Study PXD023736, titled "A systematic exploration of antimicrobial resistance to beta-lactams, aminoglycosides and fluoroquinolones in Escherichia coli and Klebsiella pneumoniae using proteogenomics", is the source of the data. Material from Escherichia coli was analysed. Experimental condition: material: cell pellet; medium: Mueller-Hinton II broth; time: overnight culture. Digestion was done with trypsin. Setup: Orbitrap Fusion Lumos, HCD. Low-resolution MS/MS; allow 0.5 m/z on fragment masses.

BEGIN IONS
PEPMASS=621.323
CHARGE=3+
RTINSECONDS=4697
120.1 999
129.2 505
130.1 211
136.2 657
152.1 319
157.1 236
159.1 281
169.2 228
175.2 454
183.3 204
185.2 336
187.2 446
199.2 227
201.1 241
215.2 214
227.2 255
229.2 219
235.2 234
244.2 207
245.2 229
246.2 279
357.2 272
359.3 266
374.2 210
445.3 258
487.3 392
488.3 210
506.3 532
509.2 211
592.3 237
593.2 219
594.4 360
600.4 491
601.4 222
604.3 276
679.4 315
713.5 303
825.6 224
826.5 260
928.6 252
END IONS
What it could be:
#1 LDQMMESVSQLLQLAR (secure, 99%)
Elemental formula: C78H136N22O26S2; Monoisotopic mass: 1860.9438 Da; Explained intensity: 31%; Cleavages seen: 8 of 15; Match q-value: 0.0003; Precursor neutral mass: 1860.947 Da
Peak assignments: 600.4 [y5], 175.2 [y1], 487.3 [y4], 713.5 [y6], 246.2 [y2], 357.2 [b3], 359.3 [y3], 928.6 [y8], 201.1 [a2], 157.1 [y1-H2O], 601.4 [y5+i], 229.2 [b2 or y2-NH3], 244.2 [y4²⁺]